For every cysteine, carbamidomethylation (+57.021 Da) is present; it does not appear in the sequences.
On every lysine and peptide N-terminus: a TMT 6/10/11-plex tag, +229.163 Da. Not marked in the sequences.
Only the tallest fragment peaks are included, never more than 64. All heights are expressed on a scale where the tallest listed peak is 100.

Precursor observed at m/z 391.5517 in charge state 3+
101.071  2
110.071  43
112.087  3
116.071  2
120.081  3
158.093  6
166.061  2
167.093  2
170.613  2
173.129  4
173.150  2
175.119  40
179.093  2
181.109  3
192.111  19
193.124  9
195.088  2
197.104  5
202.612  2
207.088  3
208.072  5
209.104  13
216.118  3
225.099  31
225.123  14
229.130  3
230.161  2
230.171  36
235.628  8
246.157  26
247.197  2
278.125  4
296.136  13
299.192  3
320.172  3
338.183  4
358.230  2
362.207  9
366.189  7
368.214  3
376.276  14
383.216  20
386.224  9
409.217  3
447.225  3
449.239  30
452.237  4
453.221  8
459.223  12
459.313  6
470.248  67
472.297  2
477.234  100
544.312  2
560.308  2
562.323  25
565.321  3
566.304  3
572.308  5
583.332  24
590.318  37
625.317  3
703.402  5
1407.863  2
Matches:
1) CSLLSHAR: confident, 99%
Elemental formula: C46[13C]4H86N15[15N]O14S
Calculated monoisotopic mass: 1171.6335 Da
Protein match: Zinc finger protein 532 (ZNF532, Q9HCE3)
Protein positions: 659-666
Protein's organism: Homo sapiens
Measured neutral mass: 1171.633 Da
Stretches of unproven order: C1-S2
Peak identities: 175.119 [y1], 246.157 [y2], 383.216 [y3], 192.111 [y3^2], 470.248 [y4], 235.628 [y4^2], 583.332 [y5], 477.234 [b2], 590.318 [b3], 703.402 [b4], 158.093 [y1-17], 229.130 [y2-17], 366.189 [y3-17], 452.237 [y4-18], 453.221 [y4-17], 565.321 [y5-18], 566.304 [y5-17], 459.223 [b2-18], 572.308 [b3-18], 362.207 [a1], 449.239 [a2], 562.323 [a3], 181.109 [internal HA-28], 197.104 [internal SH-28], 207.088 [internal SH-18], 209.104 [internal HA], 225.099 [internal SH], 278.125 [internal SHA-18], 296.136 [internal SHA], 320.172 [internal LSH-18], 338.183 [internal LSH], 409.217 [internal LSHA], 110.071 [imm. H], 112.087 [imm. R-17], 230.171 [intact tag]

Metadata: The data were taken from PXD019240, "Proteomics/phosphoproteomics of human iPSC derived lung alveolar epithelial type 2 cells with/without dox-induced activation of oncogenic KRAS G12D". Source organism: Homo sapiens. Experimental condition: strain: iPSC line with NKX2-1 GFP and SFTPC tdTomato reporters; material: iPSC-derived alveolar epithelial type 2 cells; genotype: doxycycline-inducible KRAS G12D in AAVS1; extract: whole proteome; tmt mix: doxycycline vs vehicle. The proteins had been digested by trypsin. Acquisition was done on Q Exactive HF-X. Fragment m/z values are singly charged equivalents where a charge could be assigned, and as recorded otherwise.